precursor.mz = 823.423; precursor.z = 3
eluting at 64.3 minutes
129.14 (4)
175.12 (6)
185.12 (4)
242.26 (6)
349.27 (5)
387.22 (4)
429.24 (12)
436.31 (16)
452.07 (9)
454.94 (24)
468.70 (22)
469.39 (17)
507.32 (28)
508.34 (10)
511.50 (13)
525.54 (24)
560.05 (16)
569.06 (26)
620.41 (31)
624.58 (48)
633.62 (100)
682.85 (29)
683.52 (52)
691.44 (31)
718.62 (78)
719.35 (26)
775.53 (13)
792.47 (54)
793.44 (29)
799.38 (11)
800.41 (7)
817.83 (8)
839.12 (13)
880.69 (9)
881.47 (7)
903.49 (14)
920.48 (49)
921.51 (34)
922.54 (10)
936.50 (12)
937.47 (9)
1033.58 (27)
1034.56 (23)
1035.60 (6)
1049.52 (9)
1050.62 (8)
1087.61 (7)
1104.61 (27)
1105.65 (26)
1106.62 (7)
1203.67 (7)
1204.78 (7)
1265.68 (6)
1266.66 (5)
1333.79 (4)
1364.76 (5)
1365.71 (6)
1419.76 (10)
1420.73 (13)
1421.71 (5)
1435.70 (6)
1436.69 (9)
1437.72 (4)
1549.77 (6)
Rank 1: SGFHLEQHLSEVALQTALASSSR
Estimated confidence: almost certain, 99%
Mods: none
Chemical formula: C106H170N32O36
Matched intensity: 72%
Bond coverage: 15 of 22
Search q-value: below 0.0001
Organism: Mus musculus
Precursor neutral mass: 2467.247 Da
Order not shown by the fragments: S1-H4, L5-Q7, S21-R23
Fragment annotation: 349.27 -> y3 | 436.31 -> y4 | 507.32 -> y5 | 620.41 -> y6 | 691.44 -> y7 | 792.47 -> y8 | 920.48 -> y9 | 1033.58 -> y10 | 1104.61 -> y11 | 1203.67 -> y12 | 1419.76 -> y14 | 429.24 -> b4 | 799.38 -> b7 | 936.50 -> b8 | 468.70 -> b8++ | 1049.52 -> b9 | 525.54 -> b9++ | 569.06 -> b10++ | 1265.68 -> b11 | 633.62 -> b11++ | 1364.76 -> b12 | 682.85 -> b12++ | 1435.70 -> b13 | 718.62 -> b13++ | 839.12 -> b15++ | 903.49 -> y9-NH3 | 1087.61 -> y11-NH3 | 624.58 -> b11-H2O++ | 880.69 -> b16-H2O++ | 560.05 -> b15+++ or b10-H2O++ | 508.34 -> y5 isotope | 793.44 -> y8 isotope | 800.41 -> b7 isotope | 921.51 -> y9 isotope | 937.47 -> b8 isotope | 1204.78 -> y12 isotope | 1266.66 -> b11 isotope

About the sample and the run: Origin (species): Mus musculus. Sample conditions: strain: Swiss; material: brain synaptic membrane fraction; time: postnatal day 15; extract: immunoprecipitation, on-bead tryptic digest. Cleaved with trypsin. For these measurements the instrument was Orbitrap Fusion Lumos and fragmentation was done by HCD. Fragments were measured at unit resolution, so match them within 0.5 m/z.